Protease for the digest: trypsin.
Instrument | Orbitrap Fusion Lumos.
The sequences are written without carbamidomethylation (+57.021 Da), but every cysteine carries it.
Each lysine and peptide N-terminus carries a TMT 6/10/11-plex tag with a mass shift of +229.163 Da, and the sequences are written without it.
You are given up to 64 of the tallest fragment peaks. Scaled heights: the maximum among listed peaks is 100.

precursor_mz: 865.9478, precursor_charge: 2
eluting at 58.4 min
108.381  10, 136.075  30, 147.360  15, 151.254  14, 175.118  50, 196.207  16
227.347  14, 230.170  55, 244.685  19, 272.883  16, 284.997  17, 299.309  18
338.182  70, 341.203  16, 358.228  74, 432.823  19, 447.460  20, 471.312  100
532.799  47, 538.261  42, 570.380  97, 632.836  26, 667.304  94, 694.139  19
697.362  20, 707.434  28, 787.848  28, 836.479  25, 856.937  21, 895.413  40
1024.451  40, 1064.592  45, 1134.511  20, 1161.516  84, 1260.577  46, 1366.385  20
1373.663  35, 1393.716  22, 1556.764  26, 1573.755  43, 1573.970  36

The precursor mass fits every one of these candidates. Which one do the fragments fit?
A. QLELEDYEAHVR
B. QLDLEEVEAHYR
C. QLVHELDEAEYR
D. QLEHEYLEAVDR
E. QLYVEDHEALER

C

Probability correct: 99%
Peak annotations:
- 471.312: b2
- 570.380: b3
- 667.304: y5
- 1161.516: y9
- 358.228: b1
- 338.182: y2
- 230.170: cleaved tag
- 175.118: y1
- 532.799: b7^2
- 1260.577: y10
- 1064.592: b7
- 538.261: y4
- 1024.451: y8
- 895.413: y7
- 1373.663: y11
- 136.075: Y immonium
- 707.434: b4
- 1556.764: b11
- 632.836: b9^2
- 836.479: b5
- 1393.716: b10
- 856.937: prec-H2O^2
- 697.362: b10^2